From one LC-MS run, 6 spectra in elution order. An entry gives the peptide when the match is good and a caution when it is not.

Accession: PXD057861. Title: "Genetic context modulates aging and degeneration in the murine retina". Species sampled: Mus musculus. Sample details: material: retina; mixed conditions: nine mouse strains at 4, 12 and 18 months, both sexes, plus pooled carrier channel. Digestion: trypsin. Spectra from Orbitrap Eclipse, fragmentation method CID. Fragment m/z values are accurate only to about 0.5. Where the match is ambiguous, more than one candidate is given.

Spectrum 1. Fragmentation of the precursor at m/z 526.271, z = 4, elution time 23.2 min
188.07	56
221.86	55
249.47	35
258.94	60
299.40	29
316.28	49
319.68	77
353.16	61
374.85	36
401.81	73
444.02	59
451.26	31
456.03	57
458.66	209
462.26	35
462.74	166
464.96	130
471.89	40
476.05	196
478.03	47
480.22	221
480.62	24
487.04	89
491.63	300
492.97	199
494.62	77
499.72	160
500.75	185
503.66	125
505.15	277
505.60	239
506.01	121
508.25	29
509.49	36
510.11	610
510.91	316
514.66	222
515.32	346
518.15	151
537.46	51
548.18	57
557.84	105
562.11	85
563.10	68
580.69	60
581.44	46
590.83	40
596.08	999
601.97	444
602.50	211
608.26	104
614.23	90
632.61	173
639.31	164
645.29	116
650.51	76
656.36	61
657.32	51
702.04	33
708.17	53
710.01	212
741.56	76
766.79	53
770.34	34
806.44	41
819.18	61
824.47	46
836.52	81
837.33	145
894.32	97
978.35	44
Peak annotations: nothing assigned
Top candidate: none found

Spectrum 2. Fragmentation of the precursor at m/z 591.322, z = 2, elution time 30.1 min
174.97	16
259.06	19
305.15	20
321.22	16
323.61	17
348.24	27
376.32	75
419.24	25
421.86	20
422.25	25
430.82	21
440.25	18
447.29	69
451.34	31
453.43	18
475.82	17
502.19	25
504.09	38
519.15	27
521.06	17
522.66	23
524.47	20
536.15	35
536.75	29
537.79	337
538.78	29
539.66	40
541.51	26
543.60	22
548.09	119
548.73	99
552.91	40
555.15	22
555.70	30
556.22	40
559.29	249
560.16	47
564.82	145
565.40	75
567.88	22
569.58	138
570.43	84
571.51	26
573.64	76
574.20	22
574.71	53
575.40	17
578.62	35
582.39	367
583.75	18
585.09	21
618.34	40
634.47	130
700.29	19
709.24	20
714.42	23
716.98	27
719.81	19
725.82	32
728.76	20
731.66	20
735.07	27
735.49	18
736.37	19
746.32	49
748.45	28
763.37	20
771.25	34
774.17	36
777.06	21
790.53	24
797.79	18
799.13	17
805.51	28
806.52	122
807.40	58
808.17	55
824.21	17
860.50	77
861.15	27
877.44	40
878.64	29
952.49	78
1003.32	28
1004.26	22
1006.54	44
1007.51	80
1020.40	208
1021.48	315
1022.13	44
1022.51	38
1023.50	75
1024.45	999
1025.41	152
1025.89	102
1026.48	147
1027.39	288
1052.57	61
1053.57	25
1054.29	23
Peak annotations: 806.52: y(7), 376.32: b(1) +[TMTpro]-A, 447.29: b(2) +A, 618.34: b(4) +GN, 860.50: b(6) +QN, 1007.51: b(7) +F, 305.15: y(2)-NH3, 348.24: a(1), 582.39: precursor-H2O^2, 807.40: y(7) 13C
Top candidate: [TMTpro]-AAGNQNFR - 0.85

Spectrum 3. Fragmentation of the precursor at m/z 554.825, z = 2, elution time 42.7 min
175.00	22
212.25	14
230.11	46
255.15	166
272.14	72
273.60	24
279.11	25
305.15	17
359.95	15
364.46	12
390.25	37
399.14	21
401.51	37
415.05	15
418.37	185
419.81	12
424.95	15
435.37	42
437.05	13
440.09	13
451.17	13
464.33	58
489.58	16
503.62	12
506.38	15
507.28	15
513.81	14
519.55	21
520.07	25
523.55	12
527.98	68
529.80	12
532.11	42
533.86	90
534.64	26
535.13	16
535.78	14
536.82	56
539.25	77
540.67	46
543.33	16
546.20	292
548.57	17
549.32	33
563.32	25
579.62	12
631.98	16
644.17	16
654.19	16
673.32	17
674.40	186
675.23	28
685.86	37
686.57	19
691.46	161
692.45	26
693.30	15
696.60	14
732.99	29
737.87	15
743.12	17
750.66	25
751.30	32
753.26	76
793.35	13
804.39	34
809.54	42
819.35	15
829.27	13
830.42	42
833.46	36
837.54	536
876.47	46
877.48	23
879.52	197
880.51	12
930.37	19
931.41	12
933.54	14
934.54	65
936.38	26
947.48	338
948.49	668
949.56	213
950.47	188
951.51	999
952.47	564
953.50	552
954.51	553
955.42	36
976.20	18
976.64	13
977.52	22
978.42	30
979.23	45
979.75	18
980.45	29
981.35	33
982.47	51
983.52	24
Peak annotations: nothing assigned
Top candidate: none found

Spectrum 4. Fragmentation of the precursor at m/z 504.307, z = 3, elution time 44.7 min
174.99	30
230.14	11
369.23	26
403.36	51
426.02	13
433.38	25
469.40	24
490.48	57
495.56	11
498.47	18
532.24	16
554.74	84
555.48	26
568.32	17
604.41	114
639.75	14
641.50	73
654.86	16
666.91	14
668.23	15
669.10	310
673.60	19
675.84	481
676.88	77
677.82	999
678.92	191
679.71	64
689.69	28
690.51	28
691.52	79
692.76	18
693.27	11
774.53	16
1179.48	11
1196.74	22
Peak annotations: 174.99: y(1) +R, 403.36: y(3) +VE, 532.24: y(4) +E, 369.23: b(1)^2 +[TMTpro]-K[TMTpro], 490.48: b(3)^2 +LE, 554.74: b(4)^2 +E, 604.41: b(5)^2 +V, 669.10: b(6)^2 +E
Top candidate: [TMTpro]-K[TMTpro]LEEVER - 0.90

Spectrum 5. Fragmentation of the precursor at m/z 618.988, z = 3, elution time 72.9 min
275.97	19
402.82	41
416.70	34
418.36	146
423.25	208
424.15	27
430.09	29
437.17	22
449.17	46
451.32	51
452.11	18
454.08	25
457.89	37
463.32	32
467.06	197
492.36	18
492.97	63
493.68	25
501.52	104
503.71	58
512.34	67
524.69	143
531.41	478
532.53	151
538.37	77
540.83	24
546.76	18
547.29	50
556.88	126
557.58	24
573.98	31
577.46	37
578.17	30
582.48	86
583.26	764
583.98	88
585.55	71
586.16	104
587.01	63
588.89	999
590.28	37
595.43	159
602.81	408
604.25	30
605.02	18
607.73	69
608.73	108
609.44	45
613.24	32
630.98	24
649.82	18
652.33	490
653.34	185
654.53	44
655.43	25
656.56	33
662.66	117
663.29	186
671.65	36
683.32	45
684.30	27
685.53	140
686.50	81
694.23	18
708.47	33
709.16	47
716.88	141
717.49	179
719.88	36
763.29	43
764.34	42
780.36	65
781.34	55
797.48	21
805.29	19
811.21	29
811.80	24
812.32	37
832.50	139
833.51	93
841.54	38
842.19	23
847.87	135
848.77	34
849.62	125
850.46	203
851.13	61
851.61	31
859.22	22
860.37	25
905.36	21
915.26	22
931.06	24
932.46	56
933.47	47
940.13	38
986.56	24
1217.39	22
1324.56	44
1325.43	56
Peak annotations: nothing assigned
Top candidate: unidentified

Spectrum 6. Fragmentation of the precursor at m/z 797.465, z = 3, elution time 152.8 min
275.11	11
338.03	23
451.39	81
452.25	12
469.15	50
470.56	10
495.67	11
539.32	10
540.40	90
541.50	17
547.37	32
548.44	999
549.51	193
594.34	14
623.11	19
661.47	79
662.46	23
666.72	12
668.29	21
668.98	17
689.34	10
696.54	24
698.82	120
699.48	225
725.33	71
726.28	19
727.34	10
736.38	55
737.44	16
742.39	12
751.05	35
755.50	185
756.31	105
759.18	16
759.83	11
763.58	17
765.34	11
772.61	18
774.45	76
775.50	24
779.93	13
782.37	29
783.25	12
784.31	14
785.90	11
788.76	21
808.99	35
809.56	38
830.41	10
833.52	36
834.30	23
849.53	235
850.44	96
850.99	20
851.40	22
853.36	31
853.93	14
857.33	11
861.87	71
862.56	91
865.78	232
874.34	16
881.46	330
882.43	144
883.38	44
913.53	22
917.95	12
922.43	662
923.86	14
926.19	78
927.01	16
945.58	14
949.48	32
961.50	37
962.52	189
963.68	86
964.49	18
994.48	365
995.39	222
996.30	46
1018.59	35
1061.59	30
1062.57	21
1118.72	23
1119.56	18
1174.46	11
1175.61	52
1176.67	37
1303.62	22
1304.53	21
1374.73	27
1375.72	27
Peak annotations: 451.39: y(1) +K[TMTpro], 548.44: y(2) +P, 661.47: y(3) +I, 962.52: y(6) +TVT, 698.82: y(10)^2, 994.48: b(6), 922.43: b(14)^2, 865.78: b(13)^2 or b(5), 452.25: y(1) 13C, 549.51: y(2) 13C, 662.46: y(3) 13C, 963.68: y(6) 13C, 995.39: b(6) 13C
Top candidate: [TMTpro]-NFSVLEVSFTTVTIPK[TMTpro] - 0.65